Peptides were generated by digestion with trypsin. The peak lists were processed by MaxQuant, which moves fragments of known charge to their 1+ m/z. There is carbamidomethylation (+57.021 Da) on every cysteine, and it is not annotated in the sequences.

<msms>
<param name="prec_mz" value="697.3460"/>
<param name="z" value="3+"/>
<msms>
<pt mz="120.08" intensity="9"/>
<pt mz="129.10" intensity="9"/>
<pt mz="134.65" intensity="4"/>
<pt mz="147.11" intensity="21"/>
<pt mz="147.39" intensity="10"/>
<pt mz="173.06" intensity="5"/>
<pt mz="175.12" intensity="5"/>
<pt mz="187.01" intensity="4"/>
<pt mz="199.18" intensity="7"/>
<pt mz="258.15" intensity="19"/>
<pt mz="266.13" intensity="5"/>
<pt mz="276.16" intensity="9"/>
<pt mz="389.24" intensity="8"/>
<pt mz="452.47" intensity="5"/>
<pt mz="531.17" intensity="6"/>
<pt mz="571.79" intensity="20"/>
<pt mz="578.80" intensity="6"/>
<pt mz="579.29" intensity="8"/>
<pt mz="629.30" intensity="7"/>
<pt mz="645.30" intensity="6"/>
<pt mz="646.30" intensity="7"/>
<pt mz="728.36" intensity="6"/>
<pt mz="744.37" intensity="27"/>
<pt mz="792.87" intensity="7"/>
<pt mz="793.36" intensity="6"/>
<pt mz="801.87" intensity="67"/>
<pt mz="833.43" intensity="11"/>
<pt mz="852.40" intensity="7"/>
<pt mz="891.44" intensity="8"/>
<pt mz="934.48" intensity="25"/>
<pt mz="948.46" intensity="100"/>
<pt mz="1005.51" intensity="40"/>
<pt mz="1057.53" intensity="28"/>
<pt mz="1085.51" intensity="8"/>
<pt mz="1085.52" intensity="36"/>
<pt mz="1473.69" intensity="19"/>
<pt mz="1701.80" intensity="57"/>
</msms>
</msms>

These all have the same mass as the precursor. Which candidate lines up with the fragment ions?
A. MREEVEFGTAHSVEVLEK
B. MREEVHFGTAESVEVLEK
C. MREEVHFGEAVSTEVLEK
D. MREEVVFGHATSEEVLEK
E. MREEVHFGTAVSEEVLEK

MREEVVFGHATSEEVLEK, labeled D. Matching b and y ions: 7 for A, 7 for B, 7 for C, 16 for D and 9 for E.

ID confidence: 99%
Identified fragments: 948.46 = b8 | 801.87 = b14++ | 1701.80 = b15 | 1005.51 = y9 | 1085.52 = b9 | 1057.53 = a9 | 744.37 = b6 | 934.48 = y8 | 147.11 = y1 | 571.79 = y10++ | 1473.69 = b13 | 258.15 = y2-H2O | 833.43 = y7 | 129.10 = y1-H2O | 276.16 = y2 | 120.08 = immonium F | 389.24 = y3 | 891.44 = b7 | 792.87 = b14-H2O++ | 629.30 = b11++ | 645.30 = b5 | 793.36 = b14-NH3++